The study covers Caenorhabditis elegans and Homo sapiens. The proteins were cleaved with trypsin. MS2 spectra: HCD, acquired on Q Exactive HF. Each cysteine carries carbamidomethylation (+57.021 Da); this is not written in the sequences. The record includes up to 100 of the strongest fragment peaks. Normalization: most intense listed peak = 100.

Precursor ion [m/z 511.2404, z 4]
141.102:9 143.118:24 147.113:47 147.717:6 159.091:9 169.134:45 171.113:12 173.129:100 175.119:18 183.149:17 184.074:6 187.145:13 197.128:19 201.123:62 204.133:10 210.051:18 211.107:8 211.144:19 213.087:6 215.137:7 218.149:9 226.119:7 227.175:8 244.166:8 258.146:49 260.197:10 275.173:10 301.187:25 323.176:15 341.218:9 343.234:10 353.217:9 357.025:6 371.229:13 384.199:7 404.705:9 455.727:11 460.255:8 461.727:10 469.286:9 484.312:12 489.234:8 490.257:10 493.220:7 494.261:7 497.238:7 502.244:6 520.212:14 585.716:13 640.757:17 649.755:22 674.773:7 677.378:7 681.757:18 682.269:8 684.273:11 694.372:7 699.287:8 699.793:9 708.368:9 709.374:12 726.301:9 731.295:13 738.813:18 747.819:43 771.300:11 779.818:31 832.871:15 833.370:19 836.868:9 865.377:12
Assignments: 147.113 is y1; 173.129 is a2; 201.123 is b2; 218.149 is y2; 258.146 is y3-NH3; 275.173 is y3; 343.234 is a4; 353.217 is b4-H2O; 371.229 is b4; 484.312 is b5; 490.257 is y5; 649.755 is y13-CH4SO^2+; 681.757 is y13^2+; 731.295 is y14^2+; 747.819 is y15-CH4SO^2+; 771.300 is y15-NH3^2+; 779.818 is y15^2+
Best candidate: ISLGLPVGAVM[Oxidation]NCADNTGAK with a calcium ion in place of two protons (+37.947 Da); the site is not settled - possible